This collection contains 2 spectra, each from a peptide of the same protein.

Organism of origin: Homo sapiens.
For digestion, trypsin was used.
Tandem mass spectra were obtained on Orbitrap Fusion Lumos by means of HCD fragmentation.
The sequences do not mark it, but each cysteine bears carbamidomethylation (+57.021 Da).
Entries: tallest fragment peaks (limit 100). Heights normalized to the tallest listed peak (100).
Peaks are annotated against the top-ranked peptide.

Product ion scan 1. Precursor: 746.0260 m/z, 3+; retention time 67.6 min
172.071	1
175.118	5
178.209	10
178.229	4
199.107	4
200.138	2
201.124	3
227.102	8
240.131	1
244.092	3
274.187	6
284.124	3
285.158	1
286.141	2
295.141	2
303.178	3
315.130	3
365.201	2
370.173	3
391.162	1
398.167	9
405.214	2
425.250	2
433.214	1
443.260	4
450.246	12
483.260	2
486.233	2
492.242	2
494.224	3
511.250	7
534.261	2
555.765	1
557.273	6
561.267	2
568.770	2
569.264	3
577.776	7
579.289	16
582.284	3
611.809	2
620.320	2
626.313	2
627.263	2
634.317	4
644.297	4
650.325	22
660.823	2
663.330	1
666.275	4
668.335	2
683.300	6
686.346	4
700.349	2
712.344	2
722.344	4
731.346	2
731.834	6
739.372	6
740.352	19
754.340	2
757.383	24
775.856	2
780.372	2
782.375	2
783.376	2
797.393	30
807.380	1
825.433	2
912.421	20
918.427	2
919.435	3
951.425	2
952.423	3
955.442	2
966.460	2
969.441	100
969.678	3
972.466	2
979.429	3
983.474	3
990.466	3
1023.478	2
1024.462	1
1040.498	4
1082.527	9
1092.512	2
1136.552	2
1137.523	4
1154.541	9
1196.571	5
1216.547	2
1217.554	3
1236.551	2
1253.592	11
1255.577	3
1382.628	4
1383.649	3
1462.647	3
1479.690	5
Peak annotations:
- y1, 175.118
- y2, 303.178
- y3, 450.246
- y4, 579.289
- y5, 650.325
- y6, 797.393
- y7, 912.421
- y8, 969.441
- y9, 1082.527
- y10, 1196.571
- y11, 1253.592
- y12, 1382.628
- y13, 1479.690
- y13++, 740.352
- b2, 201.124
- b3, 443.260
- b5, 686.346
- b6, 757.383
- b8, 983.474
- b8++, 492.242
- b9, 1040.498
- b10, 1154.541
- b10++, 577.776
- b11++, 634.317
- y3-NH3, 433.214
- y6-NH3, 780.372
- y8-H2O, 951.425
- y8-NH3, 952.423
- y11-NH3, 1236.551
- y12-NH3++, 683.300
- y13-NH3, 1462.647
- y13-H2O++, 731.346
- y13-NH3++, 731.834
- b3-H2O, 425.250
- b5-H2O, 668.335
- b6-H2O, 739.372
- b8-NH3, 966.460
- b9-NH3, 1023.478
- b10-NH3, 1137.523
- b10-H2O++, 568.770
- b10-NH3++, 569.264
- int GN, 172.071
- int PE-CO, 199.107
- int PE, 227.102
- int NE, 244.092
- int PEG, 284.124
- int GNL, 285.158
- int LGD, 286.141
- int NEA, 315.130
- int GDFA, 391.162
- int PEGN, 398.167
- int K[+114.0429]NE, 486.233
- int PEGNL, 511.250
Matches:
1) LSK[+114.0429]NEAPEGNLGDFAEFQR | firm

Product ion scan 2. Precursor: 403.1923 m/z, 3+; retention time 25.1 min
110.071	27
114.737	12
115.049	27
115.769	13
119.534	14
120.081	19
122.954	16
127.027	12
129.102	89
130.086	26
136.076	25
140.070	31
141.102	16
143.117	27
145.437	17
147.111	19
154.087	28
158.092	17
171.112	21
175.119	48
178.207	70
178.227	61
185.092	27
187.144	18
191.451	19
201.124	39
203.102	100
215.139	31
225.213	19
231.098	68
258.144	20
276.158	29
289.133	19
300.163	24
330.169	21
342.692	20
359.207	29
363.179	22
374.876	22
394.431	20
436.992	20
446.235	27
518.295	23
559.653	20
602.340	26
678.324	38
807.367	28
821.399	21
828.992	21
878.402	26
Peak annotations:
- y1, 147.111
- y2, 276.158
- y3, 518.295
- y4, 678.324
- y5, 807.367
- y6, 878.402
- b2, 231.098
- b3, 330.169
- y1-H2O, 129.102
- y1-NH3, 130.086
- y2-H2O, 258.144
- a2, 203.102
Matches:
1) TEVAECK[+114.0429]EK | firm

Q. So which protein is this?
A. General transcription factor 3C polypeptide 4 (GTF3C4, Q9UKN8).

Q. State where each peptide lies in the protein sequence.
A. TEVAECKEK (124-132), LSKNEAPEGNLGDFAEFQR (223-241).

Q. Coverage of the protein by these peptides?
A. The coverage comes to 28 of 822 residues, or 3%.